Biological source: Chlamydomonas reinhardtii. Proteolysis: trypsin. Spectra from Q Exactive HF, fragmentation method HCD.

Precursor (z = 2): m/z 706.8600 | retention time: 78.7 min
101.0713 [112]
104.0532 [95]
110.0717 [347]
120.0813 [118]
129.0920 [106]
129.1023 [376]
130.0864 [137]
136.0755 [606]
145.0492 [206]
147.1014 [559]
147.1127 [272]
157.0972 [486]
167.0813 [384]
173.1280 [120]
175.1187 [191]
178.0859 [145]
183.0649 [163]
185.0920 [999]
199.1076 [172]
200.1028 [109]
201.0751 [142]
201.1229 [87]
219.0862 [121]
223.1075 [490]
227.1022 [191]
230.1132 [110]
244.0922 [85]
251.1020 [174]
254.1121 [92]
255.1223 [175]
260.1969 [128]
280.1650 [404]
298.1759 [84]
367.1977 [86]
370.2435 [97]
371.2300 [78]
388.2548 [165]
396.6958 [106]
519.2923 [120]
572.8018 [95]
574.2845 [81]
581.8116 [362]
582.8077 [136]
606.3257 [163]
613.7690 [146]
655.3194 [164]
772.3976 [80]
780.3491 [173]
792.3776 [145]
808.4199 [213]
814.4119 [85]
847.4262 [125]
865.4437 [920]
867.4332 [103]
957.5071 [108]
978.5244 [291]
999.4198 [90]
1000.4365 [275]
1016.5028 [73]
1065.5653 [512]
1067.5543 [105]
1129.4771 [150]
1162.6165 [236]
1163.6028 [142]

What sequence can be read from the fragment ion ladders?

The precursor at m/z 706.8600 with charge 2+ has a neutral mass of 1411.705 Da.

y series | from C-terminus | start H2O + H+ (19.018):
y1 147.1127: +128.0949 = K
y2 260.1969: +113.0842 = L/I
y3 388.2548: +128.0579 = Q
y4 519.2923: +131.0375 = M
y5 606.3257: +87.0334 = S
y7 808.4199: +202.0942 = a gap that fits A + M, or T + T (order open)
y8 865.4437: +57.0238 = G
y9 978.5244: +113.0807 = L/I
y10 1065.5653: +87.0409 = S
y11 1162.6165: +97.0512 = P
From the end of the y ladder to the whole peptide (MH+): 250.10 = a gap that fits S + Y (order open)

Reading, N- to C-terminus: [250.10]PSLG[202.0942]SMQLK (unresolved stretches are given as masses). L stands for leucine or isoleucine, which have the same mass.

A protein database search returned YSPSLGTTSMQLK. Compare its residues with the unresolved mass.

YS accounts for the 250.10 gap (calc. 250.095).
TT accounts for the 202.0942 gap (calc. 202.095).
Whole peptide: calculated 1411.702 Da, measured 1411.705.

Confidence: 99%
Fragment matches:
| m/z | ion |
|---|---|
| 147.1127 | y1 |
| 260.1969 | y2 |
| 388.2548 | y3 |
| 519.2923 | y4 |
| 606.3257 | y5 |
| 808.4199 | y7 |
| 865.4437 | y8 |
| 978.5244 | y9 |
| 1065.5653 | y10 |
| 1162.6165 | y11 |
| 581.8116 | y11²⁺ |
| 251.1020 | b2 |
| 129.1023 | y1-H2O |
| 130.0864 | y1-NH3 |
| 370.2435 | y3-H2O |
| 371.2300 | y3-NH3 |
| 847.4262 | y8-H2O |
| 572.8018 | y11-H2O²⁺ |
| 223.1075 | a2 |
| 280.1650 | int PSL-H2O |
| 298.1759 | int PSL |
| 101.0713 | imm. Q |
| 104.0532 | imm. M |
| 136.0755 | imm. Y |